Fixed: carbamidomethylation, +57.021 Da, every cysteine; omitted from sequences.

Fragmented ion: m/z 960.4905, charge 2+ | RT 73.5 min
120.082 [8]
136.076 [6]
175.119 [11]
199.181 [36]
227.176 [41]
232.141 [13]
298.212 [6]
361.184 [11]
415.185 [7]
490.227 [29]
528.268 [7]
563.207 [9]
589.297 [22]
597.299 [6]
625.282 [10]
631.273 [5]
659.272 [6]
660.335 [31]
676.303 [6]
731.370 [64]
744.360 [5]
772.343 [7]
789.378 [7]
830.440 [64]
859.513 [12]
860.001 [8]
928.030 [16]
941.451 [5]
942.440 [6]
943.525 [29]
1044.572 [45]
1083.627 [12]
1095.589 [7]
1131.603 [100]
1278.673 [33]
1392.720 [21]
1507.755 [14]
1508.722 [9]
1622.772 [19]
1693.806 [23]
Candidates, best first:
1) ILADDNFSTIVAAVEEGR 99%
PTMs: none; Molecular formula: C83H134N22O30; Calculated mass: 1918.9636 Da; Precursor mass error: +1.5 ppm; Explained intensity: 84%; Bonds covered: 16 of 17; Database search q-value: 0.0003; From protein: Calcium-transporting ATPase (si:dkey-28b4.8, F1Q7N8); Species: Danio rerio; Observed mass: 1918.966 Da
Fragment annotation: 1131.603 = y_11 | 731.370 = y_7 | 830.440 = y_8 | 1044.572 = y_10 | 227.176 = b_2 | 199.181 = a_2 | 1278.673 = y_12 | 660.335 = y_6 | 490.227 = y_4 | 943.525 = y_9 | 1693.806 = y_16 | 589.297 = y_5 | 1392.720 = y_13 | 1622.772 = y_15 | 1507.755 = y_14 | 232.141 = y_2 | 361.184 = y_3 | 175.119 = y_1 | 625.282 = b_6-NH3 | 120.082 = immonium F | 528.268 = b_5 | 789.378 = b_7 | 415.185 = internal-LADD | 298.212 = b_3

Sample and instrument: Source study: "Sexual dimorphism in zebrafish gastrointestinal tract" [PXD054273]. Origin (species): Danio rerio. Recorded for this sample: material: gastrointestinal tract. Protein digestion was performed with trypsin. Instrument: Q Exactive HF; fragmentation: HCD.